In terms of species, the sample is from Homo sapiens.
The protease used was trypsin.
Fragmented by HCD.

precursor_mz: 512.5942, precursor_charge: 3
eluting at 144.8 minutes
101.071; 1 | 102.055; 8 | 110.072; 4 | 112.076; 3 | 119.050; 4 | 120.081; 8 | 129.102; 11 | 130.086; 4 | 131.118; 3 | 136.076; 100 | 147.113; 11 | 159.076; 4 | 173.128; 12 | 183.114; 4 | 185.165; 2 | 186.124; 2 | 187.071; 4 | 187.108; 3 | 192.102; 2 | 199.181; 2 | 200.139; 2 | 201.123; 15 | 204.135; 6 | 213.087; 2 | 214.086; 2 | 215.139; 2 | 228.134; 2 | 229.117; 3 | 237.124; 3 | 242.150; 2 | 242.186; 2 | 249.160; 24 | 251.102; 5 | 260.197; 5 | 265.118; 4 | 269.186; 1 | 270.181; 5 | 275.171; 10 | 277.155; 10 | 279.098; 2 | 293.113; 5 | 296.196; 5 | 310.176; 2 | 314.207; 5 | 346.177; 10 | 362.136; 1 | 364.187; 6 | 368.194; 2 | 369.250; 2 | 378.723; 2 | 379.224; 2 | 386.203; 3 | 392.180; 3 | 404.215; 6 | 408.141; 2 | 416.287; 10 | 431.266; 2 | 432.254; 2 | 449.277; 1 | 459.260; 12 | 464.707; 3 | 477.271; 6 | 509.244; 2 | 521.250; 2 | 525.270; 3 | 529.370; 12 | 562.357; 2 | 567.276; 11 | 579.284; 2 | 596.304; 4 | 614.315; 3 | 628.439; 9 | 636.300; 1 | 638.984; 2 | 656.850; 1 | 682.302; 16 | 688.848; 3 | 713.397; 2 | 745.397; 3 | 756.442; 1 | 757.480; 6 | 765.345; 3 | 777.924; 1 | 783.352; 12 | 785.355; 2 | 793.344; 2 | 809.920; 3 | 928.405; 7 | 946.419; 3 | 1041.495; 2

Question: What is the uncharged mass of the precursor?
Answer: The calculation (m/z − 1.00728) × 3 returns 1534.761 Da.

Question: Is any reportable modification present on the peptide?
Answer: Yes, as follows: deamidation on N8.

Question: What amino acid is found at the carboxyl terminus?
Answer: K, that is, lysine.

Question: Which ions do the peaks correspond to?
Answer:
* 147.11 = y1+
* 204.14 = y2+
* 275.17 = y3+
* 404.22 = y4+
* 567.28 = y5+
* 682.30 = y6+
* 783.35 = y7+
* 392.18 = y7++
* 946.42 = y8+
* 277.16 = b2+
* 364.19 = b3+
* 477.27 = b4+
* 129.10 = y1-H2O+
* 130.09 = y1-NH3+
* 186.12 = y2-H2O+
* 187.11 = y2-NH3+
* 386.20 = y4-H2O+
* 765.35 = y7-H2O+
* 928.41 = y8-H2O+
* 464.71 = y8-H2O++
* 1041.50 = y9-H2O+
* 521.25 = y9-H2O++
* 346.18 = b3-H2O+
* 459.26 = b4-H2O+
* 249.16 = a2+
* 449.28 = a4+
* 173.13 = int(IS-CO)
* 183.11 = int(IS-H2O)
* 201.12 = int(IS)
* 237.12 = int(YT-CO)
* 251.10 = int(N(deam)Y-CO)
* 265.12 = int(YT)
* 279.10 = int(N(deam)Y)
* 293.11 = int(YE)
* 296.20 = int(ISL-H2O)
* 314.21 = int(ISL)
* 408.14 = int(N(deam)YE)
* 102.06 = E immonium
* 136.08 = Y immonium

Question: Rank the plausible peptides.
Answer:
- YISLIYTN(deam)YEAGK (prob. 99%)

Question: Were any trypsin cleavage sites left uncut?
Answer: None present.

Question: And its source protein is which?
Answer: Glutathione S-transferase P (GSTP1, P09211), residues 104 to 116.

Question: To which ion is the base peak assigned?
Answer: The signal at m/z 136.076 corresponds to Y immonium, namely the immonium ion of tyrosine.